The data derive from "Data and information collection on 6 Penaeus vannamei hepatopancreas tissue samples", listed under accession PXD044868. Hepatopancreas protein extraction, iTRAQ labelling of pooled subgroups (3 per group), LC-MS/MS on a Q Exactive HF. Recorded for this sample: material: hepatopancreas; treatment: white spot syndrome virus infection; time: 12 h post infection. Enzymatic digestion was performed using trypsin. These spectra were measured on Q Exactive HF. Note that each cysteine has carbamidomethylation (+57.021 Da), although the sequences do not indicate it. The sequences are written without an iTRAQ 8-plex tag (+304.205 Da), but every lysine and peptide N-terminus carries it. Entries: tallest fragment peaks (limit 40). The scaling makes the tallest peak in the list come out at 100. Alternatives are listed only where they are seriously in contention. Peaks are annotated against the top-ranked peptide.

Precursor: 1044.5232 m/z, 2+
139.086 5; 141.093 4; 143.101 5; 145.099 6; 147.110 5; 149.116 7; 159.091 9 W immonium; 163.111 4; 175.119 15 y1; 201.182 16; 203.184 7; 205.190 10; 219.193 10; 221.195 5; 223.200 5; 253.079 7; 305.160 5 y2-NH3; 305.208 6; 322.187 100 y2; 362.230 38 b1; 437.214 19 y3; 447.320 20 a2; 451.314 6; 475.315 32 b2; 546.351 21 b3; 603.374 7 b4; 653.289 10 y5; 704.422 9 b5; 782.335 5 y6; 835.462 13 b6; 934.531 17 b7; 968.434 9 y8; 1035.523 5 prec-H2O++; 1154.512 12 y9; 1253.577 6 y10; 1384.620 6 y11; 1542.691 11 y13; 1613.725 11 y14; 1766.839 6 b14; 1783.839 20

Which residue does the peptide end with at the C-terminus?
That is arginine (R).

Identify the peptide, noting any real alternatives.
GLAGTMVWSVETDDFR (0.99)

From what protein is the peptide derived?
Chitinase (C7M84_014271, A0A423STZ3), residues 386 to 401; it is shared, with other genes numbering 4.